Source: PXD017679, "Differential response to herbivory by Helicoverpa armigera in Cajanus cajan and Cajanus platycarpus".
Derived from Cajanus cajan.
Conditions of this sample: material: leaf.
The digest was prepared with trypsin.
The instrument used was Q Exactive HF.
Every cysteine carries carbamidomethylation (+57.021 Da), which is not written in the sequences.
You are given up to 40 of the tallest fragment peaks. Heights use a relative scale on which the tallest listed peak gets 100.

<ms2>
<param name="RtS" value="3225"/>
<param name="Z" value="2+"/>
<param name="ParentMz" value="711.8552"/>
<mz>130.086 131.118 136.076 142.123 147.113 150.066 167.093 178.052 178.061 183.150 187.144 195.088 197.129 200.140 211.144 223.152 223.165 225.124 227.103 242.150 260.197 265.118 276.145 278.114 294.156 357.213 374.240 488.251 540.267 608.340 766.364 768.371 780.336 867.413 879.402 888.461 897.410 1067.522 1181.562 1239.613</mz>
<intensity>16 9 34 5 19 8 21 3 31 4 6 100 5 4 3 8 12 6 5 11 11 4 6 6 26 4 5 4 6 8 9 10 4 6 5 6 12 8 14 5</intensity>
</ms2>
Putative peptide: LQNGLECGGAYLK (leaning) / LQNGLECGGAYIK (doubtful)
Mass alone cannot separate the I and L versions.
Neutral mass: 1421.696 Da
Ion assignments (top candidate):
y1 147.113
y2 260.197
y6 608.340
y7 768.371
y8 897.410
y10 1067.522
y11 1181.562
b2 242.150
y1-NH3 130.086
y8-H2O 879.402
b2-NH3 225.124
immonium Y 136.076